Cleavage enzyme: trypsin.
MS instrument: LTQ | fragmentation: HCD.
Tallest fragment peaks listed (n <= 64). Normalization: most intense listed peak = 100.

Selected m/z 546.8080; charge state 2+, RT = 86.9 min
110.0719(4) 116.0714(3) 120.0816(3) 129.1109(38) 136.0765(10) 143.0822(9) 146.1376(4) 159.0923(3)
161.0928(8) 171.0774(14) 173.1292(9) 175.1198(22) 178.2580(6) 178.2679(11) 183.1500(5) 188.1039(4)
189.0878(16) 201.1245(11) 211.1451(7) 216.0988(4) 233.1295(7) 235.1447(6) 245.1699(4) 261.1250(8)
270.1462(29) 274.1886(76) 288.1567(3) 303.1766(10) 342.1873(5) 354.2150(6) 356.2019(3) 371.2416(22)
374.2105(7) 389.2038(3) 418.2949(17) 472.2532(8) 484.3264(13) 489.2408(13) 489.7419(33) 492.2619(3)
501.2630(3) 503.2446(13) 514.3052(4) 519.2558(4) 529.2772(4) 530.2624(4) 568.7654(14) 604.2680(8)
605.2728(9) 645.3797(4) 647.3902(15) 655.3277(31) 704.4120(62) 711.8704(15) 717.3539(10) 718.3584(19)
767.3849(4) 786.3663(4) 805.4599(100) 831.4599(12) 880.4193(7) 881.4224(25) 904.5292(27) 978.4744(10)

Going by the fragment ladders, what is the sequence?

In neutral form, the 2+ precursor at m/z 546.8080 has a mass of 1091.601 Da.

Starting from water plus a proton (19.018), the y series reads from the C-terminus:
y1 175.1198: +156.1020 = R
y2 274.1886: +99.0688 = V
y3 371.2416: +97.0530 = P
y4 484.3264: +113.0848 = L/I
y5 647.3902: +163.0638 = Y
y6 704.4120: +57.0218 = G
y7 805.4599: +101.0479 = T
y8 904.5292: +99.0693 = V
Last y ion to whole peptide (MH+): 188.08 = tentatively G + M, or S + T, order unknown

Reading from the N-terminal end, the b series starts at a proton (1.007):
b2 189.0878: +188.0805 = tentatively G + M, or S + T, order unknown
b3 288.1567: +99.0689 = V
b4 389.2038: +101.0471 = T

What the steps support is <gap 188.0805>VTGYLPVR; they leave the rest open. L = Leu or Ile.

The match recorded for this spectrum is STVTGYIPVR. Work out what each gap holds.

188.0805 = ST (calculated 188.080)
The peptide's calculated mass is 1091.598 Da.

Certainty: 0.99
Peaks accounted for: imm Y = 136.08; a2 = 161.09; b2-H2O = 171.08; internal TV-CO = 173.13; y1 = 175.12; internal IP-CO = 183.15; b2 = 189.09; internal TV = 201.12; internal IP = 211.15; b3-H2O = 270.15; y2 = 274.19; b3 = 288.16; y3-NH3 = 354.22; y3 = 371.24; internal YIP = 374.21; b4 = 389.20; y4 = 484.33; y5 = 647.39; y6 = 704.41; y7 = 805.46; y8 = 904.53